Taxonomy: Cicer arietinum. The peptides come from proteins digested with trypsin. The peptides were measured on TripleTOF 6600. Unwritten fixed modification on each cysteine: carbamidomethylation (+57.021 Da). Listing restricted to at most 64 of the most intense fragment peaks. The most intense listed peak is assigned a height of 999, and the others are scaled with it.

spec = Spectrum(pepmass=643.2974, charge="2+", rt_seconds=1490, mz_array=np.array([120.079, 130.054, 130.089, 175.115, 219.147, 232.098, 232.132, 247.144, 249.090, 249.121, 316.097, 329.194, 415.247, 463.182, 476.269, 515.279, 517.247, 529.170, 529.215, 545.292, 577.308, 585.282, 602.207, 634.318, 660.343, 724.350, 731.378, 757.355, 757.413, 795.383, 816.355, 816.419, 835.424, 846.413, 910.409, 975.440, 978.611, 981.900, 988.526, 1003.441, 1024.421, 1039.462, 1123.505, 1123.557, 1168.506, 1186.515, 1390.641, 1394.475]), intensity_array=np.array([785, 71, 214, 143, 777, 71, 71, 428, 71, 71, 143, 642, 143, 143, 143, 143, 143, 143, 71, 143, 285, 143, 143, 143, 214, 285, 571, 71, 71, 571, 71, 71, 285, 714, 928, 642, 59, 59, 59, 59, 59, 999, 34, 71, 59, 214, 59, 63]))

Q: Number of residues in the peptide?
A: Peptide length = 11 residues.

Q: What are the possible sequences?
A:
* VFEDAM(+15.99)TFPGR: confident

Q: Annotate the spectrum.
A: 329.194 (y3), 476.269 (y4), 577.308 (y5), 724.350 (y6), 795.383 (y7), 910.409 (y8), 1039.462 (y9), 1186.515 (y10), 247.144 (b2), 660.343 (y6-CH4SO), 846.413 (y8-CH4SO), 1168.506 (y10-H2O), 219.147 (a2), 249.090 (int(M(+15.99)T)), 463.182 (int(FEDA)), 120.079 (imm F)

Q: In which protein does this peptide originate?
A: Small heat shock protein, chloroplastic (LOC101507934, A0A1S2YCA8), residues 108 to 118.